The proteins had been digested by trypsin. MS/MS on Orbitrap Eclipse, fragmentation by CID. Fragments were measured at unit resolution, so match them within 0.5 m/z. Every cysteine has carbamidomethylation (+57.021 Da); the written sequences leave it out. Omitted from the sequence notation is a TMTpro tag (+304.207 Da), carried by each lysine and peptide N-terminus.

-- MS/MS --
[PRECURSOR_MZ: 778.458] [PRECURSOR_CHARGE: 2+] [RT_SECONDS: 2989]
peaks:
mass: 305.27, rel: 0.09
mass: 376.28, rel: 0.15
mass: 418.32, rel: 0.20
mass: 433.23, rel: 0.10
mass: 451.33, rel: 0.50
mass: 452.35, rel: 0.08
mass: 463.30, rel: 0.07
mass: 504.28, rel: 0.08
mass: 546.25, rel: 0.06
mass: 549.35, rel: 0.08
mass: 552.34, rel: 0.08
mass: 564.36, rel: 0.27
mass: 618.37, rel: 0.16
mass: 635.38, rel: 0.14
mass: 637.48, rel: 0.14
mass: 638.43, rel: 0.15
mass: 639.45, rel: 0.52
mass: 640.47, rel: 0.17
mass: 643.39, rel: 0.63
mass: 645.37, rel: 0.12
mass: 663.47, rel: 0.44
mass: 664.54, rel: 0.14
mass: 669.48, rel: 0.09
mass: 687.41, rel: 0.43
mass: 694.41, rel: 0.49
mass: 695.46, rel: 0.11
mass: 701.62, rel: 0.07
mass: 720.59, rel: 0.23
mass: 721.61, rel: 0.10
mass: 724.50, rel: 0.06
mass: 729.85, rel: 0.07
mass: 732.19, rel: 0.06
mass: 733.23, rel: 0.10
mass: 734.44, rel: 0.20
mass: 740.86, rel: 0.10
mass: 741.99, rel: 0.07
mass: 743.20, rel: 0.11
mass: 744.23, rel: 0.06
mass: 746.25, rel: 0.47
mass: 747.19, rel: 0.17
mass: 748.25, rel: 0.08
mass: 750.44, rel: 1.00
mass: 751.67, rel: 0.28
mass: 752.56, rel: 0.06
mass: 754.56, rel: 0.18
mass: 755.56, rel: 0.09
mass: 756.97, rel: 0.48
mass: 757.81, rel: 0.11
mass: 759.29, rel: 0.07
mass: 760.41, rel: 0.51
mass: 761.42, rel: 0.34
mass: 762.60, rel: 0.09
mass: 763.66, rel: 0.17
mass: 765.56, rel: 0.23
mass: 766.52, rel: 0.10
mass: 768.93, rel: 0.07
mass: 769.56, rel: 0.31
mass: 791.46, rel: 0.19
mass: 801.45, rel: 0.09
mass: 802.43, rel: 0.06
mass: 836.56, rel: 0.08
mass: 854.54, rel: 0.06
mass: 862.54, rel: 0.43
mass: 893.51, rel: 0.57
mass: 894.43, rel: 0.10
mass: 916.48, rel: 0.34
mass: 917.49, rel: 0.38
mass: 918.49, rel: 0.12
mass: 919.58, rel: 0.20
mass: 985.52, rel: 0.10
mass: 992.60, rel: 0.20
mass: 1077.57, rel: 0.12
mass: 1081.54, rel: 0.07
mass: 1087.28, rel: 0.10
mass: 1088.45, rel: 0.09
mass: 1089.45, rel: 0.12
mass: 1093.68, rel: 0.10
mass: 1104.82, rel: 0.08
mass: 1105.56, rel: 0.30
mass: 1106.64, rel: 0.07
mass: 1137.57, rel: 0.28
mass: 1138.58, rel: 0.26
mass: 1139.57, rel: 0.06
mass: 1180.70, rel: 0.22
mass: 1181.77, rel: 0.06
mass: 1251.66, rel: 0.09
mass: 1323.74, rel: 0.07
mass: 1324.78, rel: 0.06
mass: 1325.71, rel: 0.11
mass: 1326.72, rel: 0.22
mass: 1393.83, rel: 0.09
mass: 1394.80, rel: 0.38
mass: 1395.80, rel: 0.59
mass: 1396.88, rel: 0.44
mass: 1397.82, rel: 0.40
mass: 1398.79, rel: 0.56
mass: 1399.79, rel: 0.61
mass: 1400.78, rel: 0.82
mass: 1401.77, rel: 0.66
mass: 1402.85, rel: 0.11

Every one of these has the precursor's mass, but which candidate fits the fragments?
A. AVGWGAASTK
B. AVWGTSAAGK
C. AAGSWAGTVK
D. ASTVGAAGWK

ASTVGAAGWK (D). Totals of matched b and y ions: 8 for A, 5 for B, 5 for C and 19 for D.

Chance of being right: 0.99
Matched peaks:
376.28 b1
433.23 y1-H2O
451.33 y1
452.35 y1 13C
463.30 b2
546.25 b3-H2O
564.36 b3
635.38 a4
637.48 y2
645.37 b4-H2O
663.47 b4
664.54 b4 13C
694.41 y3
695.46 y3 13C
765.56 y4
766.52 y4 13C
769.56 precursor-H2O++
791.46 b6
836.56 y5
862.54 b7
893.51 y6
894.43 y6 13C
919.58 b8
992.60 y7
1077.57 a9
1093.68 y8
1105.56 b9
1106.64 b9 13C
1180.70 y9
1181.77 y9 13C